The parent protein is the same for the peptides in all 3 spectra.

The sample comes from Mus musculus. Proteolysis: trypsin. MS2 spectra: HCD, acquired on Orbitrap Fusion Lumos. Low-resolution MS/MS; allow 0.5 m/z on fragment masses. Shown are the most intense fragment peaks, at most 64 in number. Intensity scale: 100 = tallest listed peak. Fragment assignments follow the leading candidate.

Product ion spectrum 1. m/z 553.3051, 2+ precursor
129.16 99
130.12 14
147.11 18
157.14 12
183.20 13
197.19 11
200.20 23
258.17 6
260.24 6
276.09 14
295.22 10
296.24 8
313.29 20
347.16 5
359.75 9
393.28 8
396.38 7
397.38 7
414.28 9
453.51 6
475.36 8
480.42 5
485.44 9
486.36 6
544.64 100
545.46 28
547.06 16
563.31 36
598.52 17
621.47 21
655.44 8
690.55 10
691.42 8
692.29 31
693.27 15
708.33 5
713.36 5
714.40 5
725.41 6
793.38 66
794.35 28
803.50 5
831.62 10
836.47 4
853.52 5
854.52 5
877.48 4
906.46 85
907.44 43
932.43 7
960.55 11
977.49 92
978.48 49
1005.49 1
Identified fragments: y3 +SMR (393.28), y5 +GL (563.31), y6 +E (692.29), y7 +T (793.38), y8 +L (906.46), y9 +A (977.49), b2 +KA (200.20), b3 +L (313.29), b4 +T (414.28), b7 +EGL (713.36), y1-H2O (157.14), y9-NH3 (960.55), y9-H2O²⁺ (480.42), b2-NH3 (183.20), b3-H2O (295.22), b4-H2O (396.38), parent-H2O²⁺ (544.64), y6 isotope (693.27), y7 isotope (794.35), y8 isotope (907.44), y9 isotope (978.48)
Best match: KALTEGLSMR 99%

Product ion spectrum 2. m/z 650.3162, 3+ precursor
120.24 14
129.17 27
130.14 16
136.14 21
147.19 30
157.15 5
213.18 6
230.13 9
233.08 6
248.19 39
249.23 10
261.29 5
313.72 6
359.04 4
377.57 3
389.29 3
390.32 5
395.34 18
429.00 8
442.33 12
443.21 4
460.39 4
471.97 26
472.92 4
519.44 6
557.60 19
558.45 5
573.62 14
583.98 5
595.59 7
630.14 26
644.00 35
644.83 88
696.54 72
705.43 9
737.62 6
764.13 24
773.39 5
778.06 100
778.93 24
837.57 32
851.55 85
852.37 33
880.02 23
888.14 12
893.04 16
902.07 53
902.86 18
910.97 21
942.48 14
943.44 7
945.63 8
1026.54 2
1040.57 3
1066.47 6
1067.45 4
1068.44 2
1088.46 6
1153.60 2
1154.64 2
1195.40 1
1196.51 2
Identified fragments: y1 +K (147.19), y2 +T (248.19), y3 +F (395.34), y5 +FY (705.43), y8 +TEM (1066.47), y9 +E (1195.40), b2²⁺ +RR (157.15), b5²⁺ +ANQ (313.72), b7²⁺ +QE (442.33), b9²⁺ +TE (557.60), b11²⁺ +MF (696.54), b12²⁺ +Y (778.06), b13²⁺ +F (851.55), b14²⁺ +T (902.07), y2-H2O (230.13), y14-H2O²⁺ (888.14), b14-H2O²⁺ (893.04), a1 or y1-H2O (129.17), imm(F) (120.24), imm(Y) (136.14), y8 isotope (1067.45)
Best match: RRANQQETEMFYFTK 99%

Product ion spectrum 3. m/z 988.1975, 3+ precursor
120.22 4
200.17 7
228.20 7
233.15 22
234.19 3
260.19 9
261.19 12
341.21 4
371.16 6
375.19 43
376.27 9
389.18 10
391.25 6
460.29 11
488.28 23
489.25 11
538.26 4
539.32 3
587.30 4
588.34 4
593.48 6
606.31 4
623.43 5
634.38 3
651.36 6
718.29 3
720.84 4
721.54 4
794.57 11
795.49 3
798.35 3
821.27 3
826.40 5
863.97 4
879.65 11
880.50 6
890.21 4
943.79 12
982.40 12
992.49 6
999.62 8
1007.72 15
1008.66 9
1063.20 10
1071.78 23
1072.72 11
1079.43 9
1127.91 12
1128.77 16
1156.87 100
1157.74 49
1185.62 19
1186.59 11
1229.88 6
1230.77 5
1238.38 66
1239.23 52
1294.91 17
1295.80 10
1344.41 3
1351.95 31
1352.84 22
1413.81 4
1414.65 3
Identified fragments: y2 +IK (260.19), y4 +ND (489.25), y5 +V (588.34), y11 (1185.62), y11²⁺ (593.48), y13²⁺ +RV (720.84), y14²⁺ +F (794.57), y16²⁺ +GI (879.65), y17²⁺ +Q (943.79), y18²⁺ +Q (1007.72), y19²⁺ +Q (1071.78), y20²⁺ +L (1127.91), y21²⁺ +G (1156.87), y22²⁺ +Y (1238.38), y24²⁺ +NL (1351.95), b2 +FI (261.19), b4 +NL (488.28), b5 +Y (651.36), y7-H2O (798.35), b5-NH3 (634.38), a2 (233.15), a4 (460.29), y3 or b3 (375.19), y23²⁺ or b23²⁺ (1294.91), parent-H2O³⁺ (982.40), y11 isotope (1186.59)
Best match: FINLYGLQQQGIFRVPGSQVEVNDIK 99%

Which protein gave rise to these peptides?
SLIT-ROBO Rho GTPase-activating protein 3 (Srgap3, Q812A2).

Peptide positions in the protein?
RRANQQETEMFYFTK (428-442), FINLYGLQQQGIFRVPGSQVEVNDIK (529-554), KALTEGLSMR (929-938).

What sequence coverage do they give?
51 of 1099 residues, which is 5%.